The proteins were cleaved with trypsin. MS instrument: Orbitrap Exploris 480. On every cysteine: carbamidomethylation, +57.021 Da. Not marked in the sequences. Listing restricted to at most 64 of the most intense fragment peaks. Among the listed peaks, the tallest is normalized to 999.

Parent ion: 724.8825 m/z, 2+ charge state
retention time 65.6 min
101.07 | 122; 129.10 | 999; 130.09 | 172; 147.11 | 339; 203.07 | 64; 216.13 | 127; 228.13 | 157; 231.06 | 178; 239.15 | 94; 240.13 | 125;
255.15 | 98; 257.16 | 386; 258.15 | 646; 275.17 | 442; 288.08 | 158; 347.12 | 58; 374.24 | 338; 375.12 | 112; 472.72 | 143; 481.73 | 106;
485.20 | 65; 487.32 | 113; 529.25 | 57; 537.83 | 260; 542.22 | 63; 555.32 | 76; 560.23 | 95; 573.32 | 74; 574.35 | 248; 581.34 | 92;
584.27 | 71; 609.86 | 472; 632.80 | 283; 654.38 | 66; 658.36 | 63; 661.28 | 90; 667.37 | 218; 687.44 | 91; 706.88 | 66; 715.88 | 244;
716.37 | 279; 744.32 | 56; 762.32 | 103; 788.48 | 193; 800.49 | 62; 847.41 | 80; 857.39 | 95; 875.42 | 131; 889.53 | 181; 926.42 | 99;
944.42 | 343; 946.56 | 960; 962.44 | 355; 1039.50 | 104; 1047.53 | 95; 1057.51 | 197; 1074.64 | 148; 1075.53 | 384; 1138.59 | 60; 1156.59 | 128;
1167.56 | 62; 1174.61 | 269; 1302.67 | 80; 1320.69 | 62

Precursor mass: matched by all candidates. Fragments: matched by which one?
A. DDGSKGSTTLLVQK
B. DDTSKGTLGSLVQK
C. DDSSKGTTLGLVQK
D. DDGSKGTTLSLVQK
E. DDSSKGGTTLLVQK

Option D: DDGSKGTTLSLVQK.

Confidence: 99%
Identified fragments: 101.07 imm Q | 129.10 y1-H2O | 130.09 y1-NH3 | 147.11 y1 | 203.07 a2 | 216.13 SK internal | 228.13 VQ internal | 231.06 b2 | 257.16 y2-H2O | 258.15 y2-NH3 | 275.17 y2 | 288.08 b3 | 374.24 y3 | 375.12 b4 | 472.72 b10-H2O^2 | 481.73 b10^2 | 485.20 b5-H2O | 487.32 y4 | 529.25 b11-H2O^2 | 537.83 y10^2 | 542.22 b6-H2O | 560.23 b6 | 574.35 y5 | 581.34 y11^2 | 609.86 y12^2 | 658.36 y13-H2O^2 | 661.28 b7 | 667.37 y13^2 | 687.44 y6 | 715.88 p-H2O^2 | 716.37 p-NH3^2 | 744.32 b8-H2O | 762.32 b8 | 788.48 y7 | 857.39 b9-H2O | 875.42 b9 | 889.53 y8 | 944.42 b10-H2O | 946.56 y9 | 962.44 b10 | 1047.53 a11 | 1057.51 b11-H2O | 1074.64 y10 | 1075.53 b11 | 1156.59 b12-H2O | 1174.61 b12 | 1302.67 b13